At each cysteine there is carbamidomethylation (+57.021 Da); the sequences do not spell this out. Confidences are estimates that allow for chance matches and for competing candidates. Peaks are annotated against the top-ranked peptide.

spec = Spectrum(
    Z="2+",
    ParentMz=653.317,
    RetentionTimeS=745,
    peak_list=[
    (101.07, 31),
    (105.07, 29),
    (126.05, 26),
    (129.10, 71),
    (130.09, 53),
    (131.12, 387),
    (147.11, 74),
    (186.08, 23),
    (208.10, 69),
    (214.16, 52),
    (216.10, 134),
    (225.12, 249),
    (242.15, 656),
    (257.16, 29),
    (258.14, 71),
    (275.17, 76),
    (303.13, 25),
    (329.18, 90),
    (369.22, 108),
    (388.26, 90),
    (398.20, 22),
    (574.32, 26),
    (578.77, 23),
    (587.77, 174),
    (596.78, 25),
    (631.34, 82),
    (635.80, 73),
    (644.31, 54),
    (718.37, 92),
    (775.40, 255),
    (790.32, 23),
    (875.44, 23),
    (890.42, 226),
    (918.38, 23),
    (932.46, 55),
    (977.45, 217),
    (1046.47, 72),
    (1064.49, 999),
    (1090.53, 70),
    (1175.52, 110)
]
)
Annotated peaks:
  147.11 y1+
  275.17 y2+
  388.26 y3+
  574.32 y5+
  631.34 y6+
  718.37 y7+
  775.40 y8+
  890.42 y9+
  977.45 y10+
  1064.49 y11+
  596.78 y12++
  242.15 b2+
  329.18 b3+
  918.38 b10+
  129.10 y1-H2O+
  130.09 y1-NH3+
  257.16 y2-H2O+
  258.14 y2-NH3+
  1046.47 y11-H2O+
  1175.52 y12-NH3+
  587.77 y12-H2O++
  225.12 b2-NH3+
  398.20 b4-H2O+
  214.16 a2+
  644.31 p-H2O++
  216.10 int QS
  303.13 int QSS
  101.07 imm. Q
ID: IQSSN[+0.9840]GSGGEIQK (very high)
Chemical formula: C52H88N16O23
Share of listed intensity explained: 82%
Bond coverage: 11 of 12
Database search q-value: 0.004
Protein match: RRM domain-containing protein (NEZAVI_LOCUS67, A0A9P0E005)
Organism: Nezara viridula
Measured neutral mass: 1304.619 Da
Order not shown by the fragments: G9-E10

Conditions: Material from Nezara viridula was analysed. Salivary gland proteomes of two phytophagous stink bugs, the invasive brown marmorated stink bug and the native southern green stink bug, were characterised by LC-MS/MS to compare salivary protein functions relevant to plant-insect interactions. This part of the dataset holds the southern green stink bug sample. Salivary glands from four mature females dissected, crushed and sonicated in extraction buffer; reduced, alkylated, cleaned up with a 2D Clean-Up Kit, digested in solution with trypsin; LC-MS/MS on Q Exactive Plus, positive ion mode. Sample details: material: salivary glands; sex and stage: mature female; extract: soluble protein extract, trypsin digest. The digesting enzyme was trypsin. The instrument in this experiment was Q Exactive Plus.